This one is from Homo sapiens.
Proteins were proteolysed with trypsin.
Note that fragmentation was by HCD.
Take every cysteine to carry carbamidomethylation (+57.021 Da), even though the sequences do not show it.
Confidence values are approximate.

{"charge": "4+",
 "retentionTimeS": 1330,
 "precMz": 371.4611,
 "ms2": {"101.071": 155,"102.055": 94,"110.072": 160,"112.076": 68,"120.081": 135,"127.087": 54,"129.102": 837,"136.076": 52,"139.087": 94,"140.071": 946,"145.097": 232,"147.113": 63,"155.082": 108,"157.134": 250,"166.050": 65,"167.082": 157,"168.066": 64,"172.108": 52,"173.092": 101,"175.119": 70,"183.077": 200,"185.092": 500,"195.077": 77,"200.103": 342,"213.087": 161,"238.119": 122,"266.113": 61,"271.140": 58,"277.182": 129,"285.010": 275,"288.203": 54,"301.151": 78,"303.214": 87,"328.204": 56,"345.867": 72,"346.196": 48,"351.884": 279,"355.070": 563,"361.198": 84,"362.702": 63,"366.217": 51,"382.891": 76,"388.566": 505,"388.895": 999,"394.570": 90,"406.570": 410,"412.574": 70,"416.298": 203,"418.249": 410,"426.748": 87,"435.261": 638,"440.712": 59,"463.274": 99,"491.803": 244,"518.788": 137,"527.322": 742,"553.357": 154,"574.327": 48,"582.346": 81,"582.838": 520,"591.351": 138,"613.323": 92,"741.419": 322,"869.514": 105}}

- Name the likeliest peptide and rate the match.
  ETAQAIKGMHIRK
Confidence in the match: very strong

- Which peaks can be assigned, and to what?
  101.071 (Q immonium), 102.055 (a1), 110.072 (H immonium), 129.102 (y1-H2O), 147.113 (y1), 213.087 (b2-H2O), 271.140 (int(AQA)), 277.182 (y4^2+), 301.151 (int(TAQ)), 303.214 (y2), 328.204 (y8^3+), 351.884 (y9^3+), 362.702 (b7-H2O^2+), 394.570 (y10^3+), 416.298 (y3), 418.249 (y11^3+), 426.748 (y7-NH3^2+), 435.261 (y7^2+), 491.803 (y8^2+), 527.322 (y9^2+), 553.357 (y4), 582.838 (y10-NH3^2+), 591.351 (y10^2+), 741.419 (y6), 869.514 (y7)

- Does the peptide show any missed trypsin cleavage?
  The count is 2, after K7 and R12.

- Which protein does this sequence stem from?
  Large ribosomal subunit protein uL22 (RPL17, P18621), residues 31 to 43.

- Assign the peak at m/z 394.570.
  The ion y10^3+ accounts for m/z 394.570: the last 10 residues (QAIKGMHIRK), charge 3+.